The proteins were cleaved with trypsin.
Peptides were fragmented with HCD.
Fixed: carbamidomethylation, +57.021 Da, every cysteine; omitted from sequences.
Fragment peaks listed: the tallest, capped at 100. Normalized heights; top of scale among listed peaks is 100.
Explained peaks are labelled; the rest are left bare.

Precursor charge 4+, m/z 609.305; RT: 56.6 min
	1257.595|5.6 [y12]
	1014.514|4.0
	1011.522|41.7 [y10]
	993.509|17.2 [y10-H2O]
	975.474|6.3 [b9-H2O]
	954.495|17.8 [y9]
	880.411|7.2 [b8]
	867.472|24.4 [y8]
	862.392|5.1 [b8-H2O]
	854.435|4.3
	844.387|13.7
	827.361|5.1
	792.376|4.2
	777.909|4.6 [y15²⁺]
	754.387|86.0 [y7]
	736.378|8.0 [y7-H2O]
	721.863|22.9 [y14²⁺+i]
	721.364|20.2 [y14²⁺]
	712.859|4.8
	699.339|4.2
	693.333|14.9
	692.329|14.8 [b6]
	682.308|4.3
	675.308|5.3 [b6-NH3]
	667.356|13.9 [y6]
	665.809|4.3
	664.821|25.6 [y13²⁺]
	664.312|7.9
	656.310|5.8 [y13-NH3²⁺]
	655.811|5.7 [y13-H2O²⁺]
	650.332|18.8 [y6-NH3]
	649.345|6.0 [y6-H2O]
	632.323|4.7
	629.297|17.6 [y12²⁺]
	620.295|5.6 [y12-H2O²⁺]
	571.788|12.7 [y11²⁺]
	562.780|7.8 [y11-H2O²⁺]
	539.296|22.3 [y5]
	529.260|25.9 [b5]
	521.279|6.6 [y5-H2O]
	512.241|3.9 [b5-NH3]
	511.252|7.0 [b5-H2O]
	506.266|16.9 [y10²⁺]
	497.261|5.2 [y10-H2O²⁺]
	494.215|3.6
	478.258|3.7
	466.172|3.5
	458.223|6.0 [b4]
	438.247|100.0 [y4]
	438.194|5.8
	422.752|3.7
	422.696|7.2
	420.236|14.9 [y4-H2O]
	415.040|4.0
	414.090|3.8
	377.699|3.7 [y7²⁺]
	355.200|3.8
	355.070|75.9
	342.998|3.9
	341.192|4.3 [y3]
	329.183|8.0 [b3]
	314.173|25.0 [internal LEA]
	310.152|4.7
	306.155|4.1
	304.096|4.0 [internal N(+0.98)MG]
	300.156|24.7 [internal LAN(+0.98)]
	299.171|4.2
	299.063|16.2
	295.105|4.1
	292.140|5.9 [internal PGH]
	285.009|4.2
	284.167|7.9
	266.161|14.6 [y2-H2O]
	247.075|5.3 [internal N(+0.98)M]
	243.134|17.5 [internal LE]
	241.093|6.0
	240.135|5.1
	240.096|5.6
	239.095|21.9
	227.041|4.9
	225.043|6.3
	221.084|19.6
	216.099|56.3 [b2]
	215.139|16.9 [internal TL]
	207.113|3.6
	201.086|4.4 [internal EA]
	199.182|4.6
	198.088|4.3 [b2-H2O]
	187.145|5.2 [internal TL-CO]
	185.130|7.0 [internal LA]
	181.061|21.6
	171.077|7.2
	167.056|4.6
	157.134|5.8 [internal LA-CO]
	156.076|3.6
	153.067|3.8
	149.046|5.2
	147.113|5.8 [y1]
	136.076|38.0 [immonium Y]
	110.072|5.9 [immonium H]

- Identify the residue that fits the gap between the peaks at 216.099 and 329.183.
  The gap equals 113.084 and corresponds to leucine or isoleucine (L/I), which has a residue mass of 113.084.

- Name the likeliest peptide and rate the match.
  SQLEAYSTLLAN(+0.98)MGSLSQTPGHK
ID confidence: 99%
Could also be: -

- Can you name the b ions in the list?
  b2, b3, b4, b5, b6 and b8.

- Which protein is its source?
  Ataxin-1 (ATXN1, P54253), residues 172 to 194.

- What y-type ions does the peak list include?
  y1, y3, y4, y5, y6, y7, y8, y9, y10, y11, y12, y13, y14 and y15.